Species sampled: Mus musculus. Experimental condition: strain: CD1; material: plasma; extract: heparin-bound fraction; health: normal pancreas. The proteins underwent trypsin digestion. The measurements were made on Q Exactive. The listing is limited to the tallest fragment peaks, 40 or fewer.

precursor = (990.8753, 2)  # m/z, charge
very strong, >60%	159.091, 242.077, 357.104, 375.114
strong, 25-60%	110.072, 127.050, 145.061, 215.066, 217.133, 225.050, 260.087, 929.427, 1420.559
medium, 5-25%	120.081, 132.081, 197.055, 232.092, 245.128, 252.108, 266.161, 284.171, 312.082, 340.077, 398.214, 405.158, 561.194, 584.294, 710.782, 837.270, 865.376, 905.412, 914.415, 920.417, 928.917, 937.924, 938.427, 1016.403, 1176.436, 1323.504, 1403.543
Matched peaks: y_2 +HK at 284.171, y_3 +N at 398.214, y_4 +W at 584.294, y_8 at 1016.403, y_9 +C(+57.02) at 1176.436, y_10 +F at 1323.504, y_11 +P at 1420.559, y_11²⁺ at 710.782, b_2 +(+57.02)-DS at 260.087, b_3 +D at 375.114, b_4 +W at 561.194, y_2-H2O at 266.161, y_11-NH3 at 1403.543, b_2-H2O at 242.077, b_3-H2O at 357.104, a_1 at 145.061, a_2 at 232.092, PF-CO internal at 217.133, PF internal at 245.128, NH internal at 252.108, PFC(+57.02) internal at 405.158, immonium H at 110.072, immonium F at 120.081, immonium W at 159.091
Peptide call: (+57.02)-DSDWPFC(+57.02)SDDDWNHK [favoured, 70%]
Observed mass: 1979.736 Da